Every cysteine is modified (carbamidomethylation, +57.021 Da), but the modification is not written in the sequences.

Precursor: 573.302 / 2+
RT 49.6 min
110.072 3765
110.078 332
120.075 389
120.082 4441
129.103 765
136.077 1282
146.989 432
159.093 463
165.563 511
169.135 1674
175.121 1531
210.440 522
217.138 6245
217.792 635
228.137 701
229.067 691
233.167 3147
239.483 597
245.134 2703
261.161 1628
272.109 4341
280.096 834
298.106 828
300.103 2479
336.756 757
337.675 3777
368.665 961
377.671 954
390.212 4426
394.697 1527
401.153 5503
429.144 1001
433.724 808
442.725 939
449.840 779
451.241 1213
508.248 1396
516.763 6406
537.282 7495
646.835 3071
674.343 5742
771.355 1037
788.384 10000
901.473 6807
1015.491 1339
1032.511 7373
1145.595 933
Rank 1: IMLNHFSQR
ID confidence: 0.99
Other candidates: none found
Chemical formula: C50H80N16O13S; Intensity explained: 69%; From protein: Zinc phosphodiesterase ELAC protein 2 (ELAC2, Q9BQ52); Taxon: Homo sapiens; Observed mass: 1144.589 Da
What each peak is:
ion	m/z
y6	788.384
y4	537.282
y8	1032.511
y7	901.473
y8(2+)	516.763
a2	217.138
y5	674.343
immonium F	120.082
y3	390.212
y5(2+)	337.675
immonium H	110.072
b2	245.134
y1	175.121
y6(2+)	394.697
y8-17(2+)	508.248
y8-17	1015.491
y7(2+)	451.241
y6-17	771.355
y7-17(2+)	442.725
p	1145.595
internal LN	228.137

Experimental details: Organism: Homo sapiens. Method used for fragmentation: HCD.